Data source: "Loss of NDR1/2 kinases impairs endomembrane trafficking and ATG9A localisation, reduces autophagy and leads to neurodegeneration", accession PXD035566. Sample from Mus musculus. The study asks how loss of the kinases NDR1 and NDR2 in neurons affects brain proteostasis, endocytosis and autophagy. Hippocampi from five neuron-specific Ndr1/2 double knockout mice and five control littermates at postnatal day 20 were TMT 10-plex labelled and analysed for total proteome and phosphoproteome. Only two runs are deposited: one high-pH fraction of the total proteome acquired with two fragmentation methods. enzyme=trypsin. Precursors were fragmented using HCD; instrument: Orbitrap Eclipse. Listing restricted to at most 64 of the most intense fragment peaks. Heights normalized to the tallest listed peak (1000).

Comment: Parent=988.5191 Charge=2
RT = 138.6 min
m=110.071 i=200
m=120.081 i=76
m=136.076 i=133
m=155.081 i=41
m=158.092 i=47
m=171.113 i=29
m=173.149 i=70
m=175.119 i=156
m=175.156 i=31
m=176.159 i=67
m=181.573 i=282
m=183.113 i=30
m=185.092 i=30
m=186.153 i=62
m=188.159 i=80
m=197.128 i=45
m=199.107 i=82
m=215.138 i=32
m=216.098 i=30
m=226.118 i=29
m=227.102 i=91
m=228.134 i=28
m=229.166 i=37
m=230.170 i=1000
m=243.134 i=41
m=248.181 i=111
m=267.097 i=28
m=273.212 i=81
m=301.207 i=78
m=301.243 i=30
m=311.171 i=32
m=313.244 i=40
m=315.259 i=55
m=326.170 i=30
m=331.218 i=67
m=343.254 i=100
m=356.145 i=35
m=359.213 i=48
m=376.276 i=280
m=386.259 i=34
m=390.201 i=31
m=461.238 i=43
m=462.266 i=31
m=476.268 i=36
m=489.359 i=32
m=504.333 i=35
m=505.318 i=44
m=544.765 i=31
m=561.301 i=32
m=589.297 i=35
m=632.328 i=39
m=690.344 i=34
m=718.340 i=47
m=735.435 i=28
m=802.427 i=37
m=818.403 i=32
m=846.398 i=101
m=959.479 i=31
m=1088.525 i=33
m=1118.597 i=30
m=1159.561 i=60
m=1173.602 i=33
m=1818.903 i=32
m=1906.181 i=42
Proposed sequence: [+229.1629]-AC[+57.0215]QEQIEALLESSLR
How sure: 99%
Chemical formula: C80[13C]4H143N22[15N]O29S
Error: -0.5 ppm
Explained intensity: 39%
Organism: Mus musculus
Explained peaks:
* 158.09 = y_1-NH3
* 175.12 = y_1
* 230.17 = intact tag
* 273.21 = a_1
* 301.21 = b_1
* 461.24 = b_2
* 462.27 = y_4
* 561.30 = a_3
* 589.30 = b_3
* 690.34 = a_4
* 718.34 = b_4
* 818.40 = a_5
* 846.40 = b_5
* 959.48 = b_6
* 1088.53 = b_7
* 1159.56 = b_8